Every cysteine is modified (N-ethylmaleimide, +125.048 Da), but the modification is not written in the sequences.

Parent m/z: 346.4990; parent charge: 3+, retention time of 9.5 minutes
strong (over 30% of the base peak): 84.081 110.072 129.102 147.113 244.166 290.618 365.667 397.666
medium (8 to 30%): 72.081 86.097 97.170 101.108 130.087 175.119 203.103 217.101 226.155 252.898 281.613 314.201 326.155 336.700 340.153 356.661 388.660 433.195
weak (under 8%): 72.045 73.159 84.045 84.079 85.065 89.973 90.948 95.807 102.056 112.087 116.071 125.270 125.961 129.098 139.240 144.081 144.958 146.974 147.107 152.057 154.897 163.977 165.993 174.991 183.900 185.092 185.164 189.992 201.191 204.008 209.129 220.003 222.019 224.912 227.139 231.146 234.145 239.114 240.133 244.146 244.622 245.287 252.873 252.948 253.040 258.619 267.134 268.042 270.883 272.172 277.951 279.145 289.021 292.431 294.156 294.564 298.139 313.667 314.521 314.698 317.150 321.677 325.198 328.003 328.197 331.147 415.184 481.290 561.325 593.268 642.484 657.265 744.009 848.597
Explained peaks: 147.113 is y1 +K | 244.166 is y2 +P | 239.114 is b2 +HT | 433.195 is b4 +GH | 217.101 is b4++ | 290.618 is b5++ +M(ox) | 340.153 is b6++ +V | 397.666 is b7++ +D | 129.102 is y1-H2O | 130.087 is y1-NH3 | 226.155 is y2-H2O | 227.139 is y2-NH3 | 415.184 is b4-H2O | 281.613 is b5-H2O++ | 331.147 is b6-H2O++ | 388.660 is b7-H2O++ | 72.081 is imm V | 84.081 is imm K-NH3 | 101.108 is imm K | 110.072 is imm H
Proposed sequence: HTGHM(ox)VDPK (very high)
Modifications: oxidation on M5 | Chemical formula: C43H68N14O14S | Monoisotopic mass: 1036.4760 Da | Precursor error: -0.8 ppm | Cleavages seen: 6 of 8 | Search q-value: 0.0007 | From protein: Short stop, isoform H (shot, A1Z9J3) | Residues whose order the peaks leave open: H1-T2, G3-H4

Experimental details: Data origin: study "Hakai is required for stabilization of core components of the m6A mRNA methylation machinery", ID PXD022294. The sample was obtained from Drosophila melanogaster. The sample: strain: S2R+; material: cells; genotype: control knockdown (lacZ dsRNA). Proteins were proteolysed with trypsin. Instrument and fragmentation method: Q Exactive Plus, HCD.